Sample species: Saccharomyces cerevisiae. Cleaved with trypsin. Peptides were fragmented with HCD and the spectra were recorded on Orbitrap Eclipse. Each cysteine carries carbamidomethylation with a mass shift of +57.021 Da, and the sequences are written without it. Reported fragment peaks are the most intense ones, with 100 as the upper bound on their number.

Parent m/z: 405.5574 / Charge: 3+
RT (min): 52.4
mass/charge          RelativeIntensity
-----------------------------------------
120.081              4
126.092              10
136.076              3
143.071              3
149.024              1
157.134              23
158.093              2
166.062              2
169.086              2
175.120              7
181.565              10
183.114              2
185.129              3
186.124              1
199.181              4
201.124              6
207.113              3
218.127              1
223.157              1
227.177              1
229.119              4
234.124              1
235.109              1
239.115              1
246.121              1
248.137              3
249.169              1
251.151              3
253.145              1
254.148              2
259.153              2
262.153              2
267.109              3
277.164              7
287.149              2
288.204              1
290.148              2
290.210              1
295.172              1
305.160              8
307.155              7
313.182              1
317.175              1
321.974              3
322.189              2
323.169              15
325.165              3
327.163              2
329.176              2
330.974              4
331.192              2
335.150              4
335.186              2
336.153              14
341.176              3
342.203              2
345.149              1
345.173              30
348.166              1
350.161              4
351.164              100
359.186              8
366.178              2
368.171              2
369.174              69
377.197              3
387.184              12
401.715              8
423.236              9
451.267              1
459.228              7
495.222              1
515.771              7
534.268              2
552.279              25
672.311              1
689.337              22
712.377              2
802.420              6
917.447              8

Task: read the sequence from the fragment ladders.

A precursor at m/z 405.5574 with charge 3+ means a neutral mass of 1213.650 Da.

y series, C-terminal residue first, counted from water plus a proton (19.018):
y1 175.120: +156.102 = R
y2 322.189: +147.069 = F
y3 423.236: +101.047 = T
y4 552.279: +129.043 = E
y5 689.337: +137.058 = H
y6 802.420: +113.083 = L/I
y7 917.447: +115.027 = D
The last y ion falls 297.21 short of MH+, which corresponds to a gap that this step does not resolve

That gives {297.21}DLHETFR; these steps do not settle the rest. L = Leu or Ile.

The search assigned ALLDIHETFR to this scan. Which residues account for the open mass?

- ALL: calculated 297.205, observed 297.21
Total: 1213.646 Da calculated, 1213.650 Da from the precursor.

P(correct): 0.99
Peak identities:
120.081 → immonium F
157.134 → a2+
158.093 → y1-NH3+
175.120 → y1+
185.129 → b2+
305.160 → y2-NH3+
322.189 → y2+
342.203 → int(LLD)
345.173 → y5++
366.178 → int(DIH)
401.715 → y6++
423.236 → y3+
459.228 → y7++
495.222 → int(DIHE)
515.771 → y8++
534.268 → y4-H2O+
552.279 → y4+
672.311 → y5-NH3+
689.337 → y5+
802.420 → y6+
917.447 → y7+